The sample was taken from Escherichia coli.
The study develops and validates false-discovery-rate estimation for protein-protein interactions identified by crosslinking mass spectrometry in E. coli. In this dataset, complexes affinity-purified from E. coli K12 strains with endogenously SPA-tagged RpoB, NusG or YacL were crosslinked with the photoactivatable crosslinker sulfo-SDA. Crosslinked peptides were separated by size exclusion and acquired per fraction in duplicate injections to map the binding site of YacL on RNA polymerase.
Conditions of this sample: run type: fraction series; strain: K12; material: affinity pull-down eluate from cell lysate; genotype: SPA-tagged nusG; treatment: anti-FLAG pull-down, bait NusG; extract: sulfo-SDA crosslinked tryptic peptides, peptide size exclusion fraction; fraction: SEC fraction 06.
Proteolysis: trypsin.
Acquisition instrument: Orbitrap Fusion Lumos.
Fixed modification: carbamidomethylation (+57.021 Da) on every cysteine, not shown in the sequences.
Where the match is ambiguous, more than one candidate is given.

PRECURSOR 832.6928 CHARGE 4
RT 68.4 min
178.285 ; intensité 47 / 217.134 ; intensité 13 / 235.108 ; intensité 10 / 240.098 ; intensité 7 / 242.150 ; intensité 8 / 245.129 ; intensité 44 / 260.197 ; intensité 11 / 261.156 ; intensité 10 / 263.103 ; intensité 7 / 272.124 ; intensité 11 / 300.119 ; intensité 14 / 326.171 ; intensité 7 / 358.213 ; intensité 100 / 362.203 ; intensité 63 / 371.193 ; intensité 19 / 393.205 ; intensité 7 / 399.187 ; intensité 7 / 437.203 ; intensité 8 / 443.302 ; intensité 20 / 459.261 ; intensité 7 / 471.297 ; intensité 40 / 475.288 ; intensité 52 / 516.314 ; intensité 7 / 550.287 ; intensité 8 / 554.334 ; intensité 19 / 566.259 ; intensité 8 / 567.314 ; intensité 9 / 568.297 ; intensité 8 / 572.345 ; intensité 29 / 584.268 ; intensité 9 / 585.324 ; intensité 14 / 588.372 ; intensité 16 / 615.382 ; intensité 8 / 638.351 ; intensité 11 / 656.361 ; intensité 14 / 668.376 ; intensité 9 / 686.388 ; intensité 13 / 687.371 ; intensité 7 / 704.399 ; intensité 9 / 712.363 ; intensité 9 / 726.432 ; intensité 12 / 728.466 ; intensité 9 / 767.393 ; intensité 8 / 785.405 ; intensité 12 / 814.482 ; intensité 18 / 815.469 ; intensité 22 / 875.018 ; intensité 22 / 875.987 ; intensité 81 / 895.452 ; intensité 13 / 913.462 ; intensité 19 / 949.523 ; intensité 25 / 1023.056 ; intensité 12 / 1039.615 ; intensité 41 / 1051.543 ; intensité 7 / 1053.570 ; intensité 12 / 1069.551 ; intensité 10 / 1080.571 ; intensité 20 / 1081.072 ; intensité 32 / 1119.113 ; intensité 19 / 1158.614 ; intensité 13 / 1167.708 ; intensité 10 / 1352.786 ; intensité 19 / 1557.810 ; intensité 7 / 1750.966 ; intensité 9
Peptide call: QLETLAEQVGVDFFPSDVGQKPVDIVNAALK (confident)
Mods: none
Calculated mass: 3326.7398 Da
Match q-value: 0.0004
Protein: Signal recognition particle protein (ffh, P0AGD9)
Residues: 147-177
Protein's organism: Escherichia coli
Observed mass: 3326.742 Da
Ions assigned: b_2 (242.150), y_2 (260.197), internal GVD (272.124), internal PSD (300.119), b_3 (371.193), internal PSDV (399.187), y_5 (516.314), b_5-H2O (567.314), b_5-NH3 (568.297), internal PSDVGQ (584.268), b_5 (585.324), y_6 (615.382), b_6-H2O (638.351), b_6 (656.361), y_14(2+) (726.432), y_7 (728.466), b_7-H2O (767.393), b_7 (785.405), y_17(2+) (875.987), b_8-H2O (895.452), b_8 (913.462), y_18(2+) (949.523), y_19(2+) (1023.056), y_10 (1039.615), b_10-H2O (1051.543), b_10 (1069.551), y_20(2+) (1080.571), y_20(2+) iso1 (1081.072), y_22(2+) (1158.614), y_11 (1167.708), y_13 (1352.786), y_17 (1750.966)